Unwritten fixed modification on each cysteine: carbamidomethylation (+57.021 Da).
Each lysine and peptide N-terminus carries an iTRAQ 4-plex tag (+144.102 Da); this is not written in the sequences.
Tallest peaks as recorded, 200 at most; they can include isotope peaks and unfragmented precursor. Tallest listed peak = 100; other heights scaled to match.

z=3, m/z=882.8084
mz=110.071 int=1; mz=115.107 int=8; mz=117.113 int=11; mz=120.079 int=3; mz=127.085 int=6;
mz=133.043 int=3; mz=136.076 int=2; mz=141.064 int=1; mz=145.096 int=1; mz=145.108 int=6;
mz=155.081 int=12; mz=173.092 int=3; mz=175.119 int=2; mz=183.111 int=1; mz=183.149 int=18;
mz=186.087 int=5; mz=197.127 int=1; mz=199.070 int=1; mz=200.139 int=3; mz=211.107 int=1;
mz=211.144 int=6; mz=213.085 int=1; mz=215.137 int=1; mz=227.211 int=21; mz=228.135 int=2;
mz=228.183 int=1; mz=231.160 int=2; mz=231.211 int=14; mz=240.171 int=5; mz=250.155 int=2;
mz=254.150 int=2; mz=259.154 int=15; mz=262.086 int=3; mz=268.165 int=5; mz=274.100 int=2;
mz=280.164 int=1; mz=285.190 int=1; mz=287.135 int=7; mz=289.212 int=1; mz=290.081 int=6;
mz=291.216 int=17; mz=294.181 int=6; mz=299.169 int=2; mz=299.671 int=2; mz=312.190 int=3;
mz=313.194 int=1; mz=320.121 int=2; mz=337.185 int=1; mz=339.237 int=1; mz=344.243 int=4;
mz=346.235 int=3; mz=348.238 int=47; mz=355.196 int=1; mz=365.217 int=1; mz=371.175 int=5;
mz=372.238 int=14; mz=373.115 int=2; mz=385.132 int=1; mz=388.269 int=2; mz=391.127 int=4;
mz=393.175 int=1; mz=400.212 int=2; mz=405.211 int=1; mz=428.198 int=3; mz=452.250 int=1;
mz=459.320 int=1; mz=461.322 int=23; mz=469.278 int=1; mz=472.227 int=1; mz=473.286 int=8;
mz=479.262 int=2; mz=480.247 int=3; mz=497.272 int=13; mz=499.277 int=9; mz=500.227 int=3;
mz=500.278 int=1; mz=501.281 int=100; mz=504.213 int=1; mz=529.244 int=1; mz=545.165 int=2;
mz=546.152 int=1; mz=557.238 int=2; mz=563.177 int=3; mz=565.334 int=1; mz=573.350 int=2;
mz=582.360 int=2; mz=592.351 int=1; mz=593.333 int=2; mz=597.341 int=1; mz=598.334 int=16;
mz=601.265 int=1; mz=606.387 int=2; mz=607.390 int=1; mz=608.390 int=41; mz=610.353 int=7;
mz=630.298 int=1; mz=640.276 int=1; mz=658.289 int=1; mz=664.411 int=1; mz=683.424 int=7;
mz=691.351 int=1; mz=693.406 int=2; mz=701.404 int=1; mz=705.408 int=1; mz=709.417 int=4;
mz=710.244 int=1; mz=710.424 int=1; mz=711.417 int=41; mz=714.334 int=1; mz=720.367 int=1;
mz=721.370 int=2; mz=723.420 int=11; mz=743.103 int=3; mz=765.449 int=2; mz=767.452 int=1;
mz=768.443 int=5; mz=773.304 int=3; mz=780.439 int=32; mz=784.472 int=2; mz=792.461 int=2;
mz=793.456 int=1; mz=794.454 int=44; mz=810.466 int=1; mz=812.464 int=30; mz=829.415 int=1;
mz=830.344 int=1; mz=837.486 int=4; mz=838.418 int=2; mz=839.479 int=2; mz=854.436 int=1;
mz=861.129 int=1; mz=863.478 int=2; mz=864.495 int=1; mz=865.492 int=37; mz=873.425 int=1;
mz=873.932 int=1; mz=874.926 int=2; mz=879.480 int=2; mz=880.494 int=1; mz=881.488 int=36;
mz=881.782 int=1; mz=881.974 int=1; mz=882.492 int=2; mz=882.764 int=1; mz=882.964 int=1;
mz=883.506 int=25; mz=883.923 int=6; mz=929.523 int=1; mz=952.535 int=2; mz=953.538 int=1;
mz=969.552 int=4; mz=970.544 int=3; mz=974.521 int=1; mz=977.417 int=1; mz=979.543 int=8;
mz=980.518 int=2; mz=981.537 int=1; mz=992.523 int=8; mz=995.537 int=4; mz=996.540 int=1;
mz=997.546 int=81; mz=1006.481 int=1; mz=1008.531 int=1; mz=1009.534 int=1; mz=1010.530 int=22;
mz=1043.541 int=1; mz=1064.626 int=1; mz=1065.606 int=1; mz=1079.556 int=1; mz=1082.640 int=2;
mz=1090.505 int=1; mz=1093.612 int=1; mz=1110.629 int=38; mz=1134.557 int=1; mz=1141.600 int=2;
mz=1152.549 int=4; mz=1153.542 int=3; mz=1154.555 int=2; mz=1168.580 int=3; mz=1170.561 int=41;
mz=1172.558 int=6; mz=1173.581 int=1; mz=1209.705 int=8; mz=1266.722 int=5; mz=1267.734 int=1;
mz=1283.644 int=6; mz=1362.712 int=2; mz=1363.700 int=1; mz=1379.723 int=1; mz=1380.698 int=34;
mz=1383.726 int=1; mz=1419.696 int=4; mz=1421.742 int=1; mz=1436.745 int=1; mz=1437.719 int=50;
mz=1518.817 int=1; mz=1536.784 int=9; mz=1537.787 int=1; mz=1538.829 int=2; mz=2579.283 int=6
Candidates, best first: {"NIEPLTANIVGPICETGDFLGK": "firm, 99%"}
Molecular formula: C112[13C]6H192N28[15N]2O36S | Error: +2.1 ppm | Explained intensity: 76% | Backbone bonds with an ion: 19 of 21 | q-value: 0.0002 | Residues whose order the peaks leave open: A7-N8, E15-T16
Ion assignments:
115.107 → reporter ion
117.113 → reporter ion
120.079 → immonium F
133.043 → immonium C(cam)
145.108 → cleaved tag
155.081 → int(GP)
173.092 → int(TA)
183.149 → int(PL-CO)
186.087 → int(AN)
200.139 → int(NI-CO)
211.144 → int(PL)
228.135 → int(NI)
231.160 → a1
254.150 → int(VGP)
259.154 → b1
262.086 → int(CE-CO)
268.165 → int(GPI)
287.135 → int(TAN)
290.081 → int(CE)
291.216 → y1
294.181 → int(PLT-H2O)
299.169 → int(ANI)
312.190 → int(PLT)
313.194 → int(PLT) M+1
344.243 → a2
348.238 → y2
371.175 → int(PIC)
372.238 → b2
373.115 → int(CET-H2O)
391.127 → int(CET)
428.198 → int(GPIC)
461.322 → y3
473.286 → a3
497.272 → int(PLTAN)
501.281 → b3
504.213 → int(ICET)
598.334 → b4
601.265 → int(PICET)
608.390 → y4
610.353 → int(PLTANI)
658.289 → int(PICETG)
683.424 → a5
693.406 → b5-H2O
705.408 → y5-H2O
711.417 → b5
723.420 → y5
780.439 → y6
784.472 → a6
794.454 → b6-H2O
812.464 → b6
863.478 → y7-H2O
865.492 → b7-H2O
969.552 → a8
979.543 → b8-H2O
980.518 → b8-NH3
992.523 → y8-H2O
997.546 → b8
1010.530 → y8
1082.640 → a9
1093.612 → b9-NH3
1110.629 → b9
1152.549 → y9-H2O
1153.542 → y9-H2O M+1
1154.555 → y9-H2O M+2
1170.561 → y9
1209.705 → b10
1266.722 → b11
1267.734 → b11 M+1
1283.644 → y10
1380.698 → y11
1437.719 → y12
1536.784 → y13
1537.787 → y13 M+1

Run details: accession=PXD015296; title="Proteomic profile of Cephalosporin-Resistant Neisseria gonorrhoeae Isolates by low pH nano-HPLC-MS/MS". The sample was sourced from Neisseria gonorrhoeae. The proteins had been digested by trypsin. The instrument was Q Exactive.